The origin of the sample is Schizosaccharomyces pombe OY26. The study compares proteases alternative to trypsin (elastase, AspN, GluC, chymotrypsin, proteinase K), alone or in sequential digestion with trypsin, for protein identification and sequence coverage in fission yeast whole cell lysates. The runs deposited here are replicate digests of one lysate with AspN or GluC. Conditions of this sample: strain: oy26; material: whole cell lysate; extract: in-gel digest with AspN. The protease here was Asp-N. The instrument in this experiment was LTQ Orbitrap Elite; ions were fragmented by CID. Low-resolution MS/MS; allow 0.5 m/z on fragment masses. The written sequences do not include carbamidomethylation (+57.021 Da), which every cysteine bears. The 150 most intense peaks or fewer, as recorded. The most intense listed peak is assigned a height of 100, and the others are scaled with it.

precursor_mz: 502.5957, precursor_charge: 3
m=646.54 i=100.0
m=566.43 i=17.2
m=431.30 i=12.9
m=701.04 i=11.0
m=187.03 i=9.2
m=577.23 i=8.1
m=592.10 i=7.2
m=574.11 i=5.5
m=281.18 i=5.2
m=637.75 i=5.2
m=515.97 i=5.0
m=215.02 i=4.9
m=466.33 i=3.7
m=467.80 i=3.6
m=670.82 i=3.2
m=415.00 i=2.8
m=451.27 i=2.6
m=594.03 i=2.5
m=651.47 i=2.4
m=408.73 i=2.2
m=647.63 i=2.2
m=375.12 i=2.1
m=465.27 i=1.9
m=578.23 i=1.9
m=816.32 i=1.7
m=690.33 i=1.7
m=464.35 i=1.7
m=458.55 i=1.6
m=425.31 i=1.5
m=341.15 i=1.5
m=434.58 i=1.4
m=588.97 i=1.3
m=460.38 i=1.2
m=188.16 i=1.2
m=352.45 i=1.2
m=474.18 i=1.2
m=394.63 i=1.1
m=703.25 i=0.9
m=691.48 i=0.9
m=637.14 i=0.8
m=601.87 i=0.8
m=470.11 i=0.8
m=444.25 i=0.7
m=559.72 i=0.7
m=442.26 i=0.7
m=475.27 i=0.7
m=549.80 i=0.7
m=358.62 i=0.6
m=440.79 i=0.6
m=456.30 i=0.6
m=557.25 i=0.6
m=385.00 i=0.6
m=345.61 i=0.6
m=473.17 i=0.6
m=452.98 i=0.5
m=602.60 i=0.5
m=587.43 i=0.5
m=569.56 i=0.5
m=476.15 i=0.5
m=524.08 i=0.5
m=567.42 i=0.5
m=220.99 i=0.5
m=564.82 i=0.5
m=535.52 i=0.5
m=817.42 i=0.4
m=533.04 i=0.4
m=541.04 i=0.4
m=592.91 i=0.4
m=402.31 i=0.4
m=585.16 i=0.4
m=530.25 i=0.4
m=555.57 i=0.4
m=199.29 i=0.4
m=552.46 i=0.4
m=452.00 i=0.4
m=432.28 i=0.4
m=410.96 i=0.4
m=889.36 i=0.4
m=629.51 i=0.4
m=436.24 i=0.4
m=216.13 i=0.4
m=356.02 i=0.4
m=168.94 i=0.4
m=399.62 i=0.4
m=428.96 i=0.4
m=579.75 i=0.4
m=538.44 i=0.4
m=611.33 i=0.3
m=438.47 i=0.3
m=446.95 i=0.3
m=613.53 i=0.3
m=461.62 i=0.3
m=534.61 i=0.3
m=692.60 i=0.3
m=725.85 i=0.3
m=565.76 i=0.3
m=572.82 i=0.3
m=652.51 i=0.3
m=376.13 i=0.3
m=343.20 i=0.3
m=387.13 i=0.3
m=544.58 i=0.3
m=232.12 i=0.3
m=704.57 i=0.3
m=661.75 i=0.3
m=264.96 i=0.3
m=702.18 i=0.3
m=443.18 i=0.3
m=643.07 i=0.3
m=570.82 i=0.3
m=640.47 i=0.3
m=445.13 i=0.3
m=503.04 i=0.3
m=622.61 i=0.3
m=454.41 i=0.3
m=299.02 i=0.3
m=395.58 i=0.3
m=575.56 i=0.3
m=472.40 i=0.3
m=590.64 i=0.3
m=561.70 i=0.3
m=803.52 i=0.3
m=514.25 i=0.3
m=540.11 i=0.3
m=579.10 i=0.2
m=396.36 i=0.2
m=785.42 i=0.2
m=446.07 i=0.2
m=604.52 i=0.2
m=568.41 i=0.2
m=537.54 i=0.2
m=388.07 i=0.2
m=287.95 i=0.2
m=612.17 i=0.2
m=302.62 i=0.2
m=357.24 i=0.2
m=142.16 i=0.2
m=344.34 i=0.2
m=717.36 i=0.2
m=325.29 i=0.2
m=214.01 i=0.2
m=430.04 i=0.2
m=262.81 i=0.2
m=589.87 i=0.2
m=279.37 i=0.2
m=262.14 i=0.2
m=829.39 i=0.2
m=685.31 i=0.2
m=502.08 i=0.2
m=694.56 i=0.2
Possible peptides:
1) DVCTARIISREVS (99%)
Mods: only the fixed ones | Monoisotopic mass: 1504.7668 Da | Error: -1.0 ppm | Explained intensity: 62% | Source protein: Bifunctional purine biosynthesis protein ade10 (ade10, O74928) | Residues: 318-330 | Residues the ladder does not order: D1-V2, A5-I7, S9-E11
Ions assigned: a2 or y2-H2O (187.03); b2 (215.02); b3 (375.12); b3 13C (376.13); b7^2 (408.73); y11^3 (431.30); y9^2 (515.97); y10^2 (566.43); y5 (577.23); y5 13C (578.23); y11^2 (646.54); b11^2 (651.47); b12^2 (701.04)